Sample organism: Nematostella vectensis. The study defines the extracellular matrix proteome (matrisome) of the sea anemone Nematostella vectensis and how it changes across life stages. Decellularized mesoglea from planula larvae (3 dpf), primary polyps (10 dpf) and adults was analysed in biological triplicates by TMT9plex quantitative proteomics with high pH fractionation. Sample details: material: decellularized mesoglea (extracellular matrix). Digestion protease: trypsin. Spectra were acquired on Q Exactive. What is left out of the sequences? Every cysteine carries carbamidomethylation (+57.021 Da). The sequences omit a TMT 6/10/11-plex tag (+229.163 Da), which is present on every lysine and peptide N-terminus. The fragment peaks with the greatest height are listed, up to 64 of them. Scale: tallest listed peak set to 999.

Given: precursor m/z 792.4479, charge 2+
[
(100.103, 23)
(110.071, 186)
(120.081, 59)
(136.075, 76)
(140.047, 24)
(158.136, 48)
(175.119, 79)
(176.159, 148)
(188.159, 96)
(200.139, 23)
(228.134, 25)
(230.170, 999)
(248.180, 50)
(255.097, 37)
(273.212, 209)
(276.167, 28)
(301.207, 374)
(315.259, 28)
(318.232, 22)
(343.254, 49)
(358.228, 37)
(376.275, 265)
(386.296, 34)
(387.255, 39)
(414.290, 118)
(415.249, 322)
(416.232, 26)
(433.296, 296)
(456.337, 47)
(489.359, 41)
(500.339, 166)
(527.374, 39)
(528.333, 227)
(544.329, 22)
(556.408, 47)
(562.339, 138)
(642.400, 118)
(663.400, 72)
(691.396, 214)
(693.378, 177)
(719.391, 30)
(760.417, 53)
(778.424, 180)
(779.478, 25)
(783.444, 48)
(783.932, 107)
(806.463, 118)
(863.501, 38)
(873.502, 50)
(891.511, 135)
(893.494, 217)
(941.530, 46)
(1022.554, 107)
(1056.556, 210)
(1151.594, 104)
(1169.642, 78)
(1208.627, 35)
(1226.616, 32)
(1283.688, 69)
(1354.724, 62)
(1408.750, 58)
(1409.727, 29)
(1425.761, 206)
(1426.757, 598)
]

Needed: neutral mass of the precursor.
1582.881 Da, obtained as 2 × (m/z − 1.00728).

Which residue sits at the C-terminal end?
That is lysine (K).

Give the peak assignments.
  376.28 y1 +K
  433.30 y2 +G
  562.34 y3 +E
  693.38 y4 +M
  806.46 y5 +L
  893.49 y6 +S
  1056.56 y7 +Y
  1169.64 y8 +L
  1283.69 y9 +N
  301.21 b1 +A
  415.25 b2 +N
  528.33 b3 +L
  691.40 b4 +Y
  778.42 b5 +S
  891.51 b6 +L
  1022.55 b7 +M
  1151.59 b8 +E
  1208.63 b9 +G
  544.33 y3-H2O
  760.42 b5-H2O
  873.50 b6-H2O
  273.21 a1
  387.26 a2
  500.34 a3
  663.40 a4
  783.44 prec-H2O 2+
  783.93 prec-NH3 2+
  200.14 internal-NL-CO
  228.13 internal-NL
  136.08 immonium Y
  230.17 cleaved tag

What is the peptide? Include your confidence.
ANLYSLMEGK
Confidence in the match: almost certain, 99%
Other candidates: n/a